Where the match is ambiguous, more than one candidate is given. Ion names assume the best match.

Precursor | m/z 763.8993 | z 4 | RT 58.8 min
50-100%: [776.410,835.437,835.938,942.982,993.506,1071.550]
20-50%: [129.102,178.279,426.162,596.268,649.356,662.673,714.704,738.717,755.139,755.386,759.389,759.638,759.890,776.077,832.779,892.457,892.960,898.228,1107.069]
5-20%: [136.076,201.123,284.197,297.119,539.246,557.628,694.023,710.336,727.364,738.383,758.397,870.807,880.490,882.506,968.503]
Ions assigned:
y15++	835.437
y16++	892.457
y17++	942.982
y18++	993.506
y18+++	662.673
y20++	1071.550
y20+++	714.704
y21++	1107.069
y21+++	738.383
y22+++	776.077
y24+++	832.779
b7+	727.364
b10+	968.503
b3-H2O+	297.119
b4-H2O+	426.162
b5-H2O+	539.246
b6-H2O+	596.268
b7-NH3+	710.336
precursor-H2O++++	759.389
precursor-NH3++++	759.638
VT internal	201.123
LGI internal	284.197
y21+++ isotope	738.717
precursor-NH3++++ isotope	759.890
y22+++ isotope	776.410
y15++ isotope	835.938
y16++ isotope	892.960
Best hit: EANELGILAGVTTNPSLVAKEANVSFHDR 0.90
Calculated mass: 3051.5625 Da
Error: +1.8 ppm
Matched intensity: 78%
Stretches of unproven order: E1-L5, G6-I7, P15-R29

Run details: Source organism: Bacillus subtilis subsp. subtilis str. 168. The sample: strain: 168; material: cells, soluble proteome; treatment: in-cell crosslinking with DSSO; extract: crosslinked peptides enriched by cation exchange and size exclusion chromatography. Digest: trypsin. The instrument used was Orbitrap Fusion Lumos.